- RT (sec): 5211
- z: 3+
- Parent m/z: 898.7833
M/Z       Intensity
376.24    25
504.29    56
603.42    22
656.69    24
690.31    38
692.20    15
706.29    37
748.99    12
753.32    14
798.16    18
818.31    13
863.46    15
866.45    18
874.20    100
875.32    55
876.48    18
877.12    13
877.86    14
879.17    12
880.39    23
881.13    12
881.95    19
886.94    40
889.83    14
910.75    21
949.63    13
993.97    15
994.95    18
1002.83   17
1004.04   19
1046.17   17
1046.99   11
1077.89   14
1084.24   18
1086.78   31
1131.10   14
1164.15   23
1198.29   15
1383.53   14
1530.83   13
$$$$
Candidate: [TMT6plex]-TC[Carbamidomethyl]TNPAPLNGGAFC[Carbamidomethyl]EGQSVQK[TMT6plex] (99%)
Modifications: a TMT 6/10/11-plex tag on the N-terminus, carbamidomethylation on C2, carbamidomethylation on C14 and a TMT 6/10/11-plex tag on K21; Calculated mass: 2693.3307 Da; Intensity explained: 58%; Species: Homo sapiens; Measured neutral mass: 2693.328 Da
Explained peaks: 376.24: y1; 504.29: y2; 603.42: y3; 690.31: y4; 818.31: y5; 748.99: y12²⁺; 994.95: y17²⁺; 706.29: b4; 874.20: b6; 1084.24: b8; 1198.29: b9; 656.69: b11²⁺; 1383.53: b12; 1530.83: b13; 1002.83: b17²⁺; 1046.17: b18²⁺; 993.97: b17-H2O²⁺; 1086.78: b19-H2O²⁺; 692.20: b12²⁺ or y10²⁺; 910.75: y15²⁺ or b15²⁺

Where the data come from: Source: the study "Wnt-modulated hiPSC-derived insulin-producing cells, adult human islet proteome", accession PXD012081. Taxon: Homo sapiens. Sample details: run type: fraction series; material: hiPSC-derived pancreatic endocrine cells and adult pancreatic islets (mixed in TMT pool); extract: basic pH reversed-phase peptide fraction. Protein cleavage by trypsin. Instrument used: Orbitrap Fusion. Fragmentation used: CID. The fragment scans are low resolution (about ±0.5 m/z).